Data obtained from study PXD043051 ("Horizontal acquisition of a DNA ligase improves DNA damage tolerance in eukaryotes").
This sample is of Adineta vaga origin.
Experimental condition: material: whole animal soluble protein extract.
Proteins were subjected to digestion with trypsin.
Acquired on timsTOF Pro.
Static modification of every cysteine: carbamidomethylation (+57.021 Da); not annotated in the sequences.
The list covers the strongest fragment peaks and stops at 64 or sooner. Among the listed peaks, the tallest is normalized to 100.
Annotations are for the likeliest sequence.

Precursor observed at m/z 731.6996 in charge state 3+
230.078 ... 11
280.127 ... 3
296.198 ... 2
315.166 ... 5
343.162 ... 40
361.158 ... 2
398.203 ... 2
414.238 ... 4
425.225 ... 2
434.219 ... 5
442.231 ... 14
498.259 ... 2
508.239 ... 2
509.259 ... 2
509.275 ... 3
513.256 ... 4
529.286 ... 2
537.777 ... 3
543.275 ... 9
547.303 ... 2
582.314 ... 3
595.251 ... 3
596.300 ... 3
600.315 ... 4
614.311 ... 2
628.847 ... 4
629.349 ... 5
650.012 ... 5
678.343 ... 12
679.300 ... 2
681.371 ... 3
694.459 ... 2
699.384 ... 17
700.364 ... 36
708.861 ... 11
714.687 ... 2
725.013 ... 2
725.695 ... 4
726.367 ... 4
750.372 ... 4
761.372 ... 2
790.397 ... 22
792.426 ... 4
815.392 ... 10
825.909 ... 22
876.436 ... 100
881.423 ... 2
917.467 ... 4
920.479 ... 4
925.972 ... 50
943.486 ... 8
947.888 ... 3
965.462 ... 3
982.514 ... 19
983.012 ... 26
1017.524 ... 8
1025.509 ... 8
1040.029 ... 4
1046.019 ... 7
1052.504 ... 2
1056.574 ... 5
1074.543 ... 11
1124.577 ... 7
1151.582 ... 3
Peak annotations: y6 700.364; y7 815.392; y8 943.486; y9 1056.574; y11^2 628.847; y12^2 708.861; y13^2 790.397; y14^2 825.909; y15^2 876.436; y16^2 925.972; y17^2 982.514; y18^2 1040.029; b2 230.078; b3 343.162; b4 442.231; b5 543.275; b6 614.311; y16-17^2 917.467; b6-18 596.300; a3 315.166; a4 414.238; precursor-18^3 725.695; y11^2 iso1 629.349; y17^2 iso1 983.012
Proposed peptide: NDLVTAYCSLLKDPEAEVR 99%
PTMs: only the fixed ones; Calculated monoisotopic mass: 2192.0783 Da; Error: -0.6 ppm; Precursor neutral mass: 2192.077 Da; Order taken from the database: S9-L10, P14-R19